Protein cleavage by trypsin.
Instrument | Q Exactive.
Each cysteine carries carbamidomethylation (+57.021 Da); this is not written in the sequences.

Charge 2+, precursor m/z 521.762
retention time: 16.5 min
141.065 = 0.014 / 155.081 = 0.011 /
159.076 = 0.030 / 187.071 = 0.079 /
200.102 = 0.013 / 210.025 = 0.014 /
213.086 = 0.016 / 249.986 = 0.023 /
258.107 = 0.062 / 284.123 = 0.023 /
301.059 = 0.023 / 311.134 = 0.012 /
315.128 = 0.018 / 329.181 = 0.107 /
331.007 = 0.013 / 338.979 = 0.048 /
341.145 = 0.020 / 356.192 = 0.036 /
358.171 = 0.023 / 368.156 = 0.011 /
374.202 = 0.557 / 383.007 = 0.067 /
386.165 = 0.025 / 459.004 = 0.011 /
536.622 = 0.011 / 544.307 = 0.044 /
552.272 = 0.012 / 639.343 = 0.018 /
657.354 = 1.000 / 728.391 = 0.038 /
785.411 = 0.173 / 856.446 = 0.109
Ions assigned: 657.354 is y6 | 329.181 is y6++ | 728.391 is y7 | 200.102 is b2 | 315.128 is b3 | 386.165 is b4 | 639.343 is y6-H2O | 368.156 is b4-H2O | 358.171 is a4 | 155.081 is internal PG | 159.076 is internal DA-CO | 187.071 is internal DA | 213.086 is internal DP | 284.123 is internal ADP | 341.145 is internal ADPG
Peptide: AQDADPGLQK
Assignment confidence: 85%
Also possible: none found
Modified residues: none
Molecular formula: C43H71N13O17
Theoretical neutral mass: 1041.5091 Da
Cleavages seen: 3 of 9
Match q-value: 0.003
Observed mass: 1041.509 Da
Order taken from the database: A1-Q2, D5-K10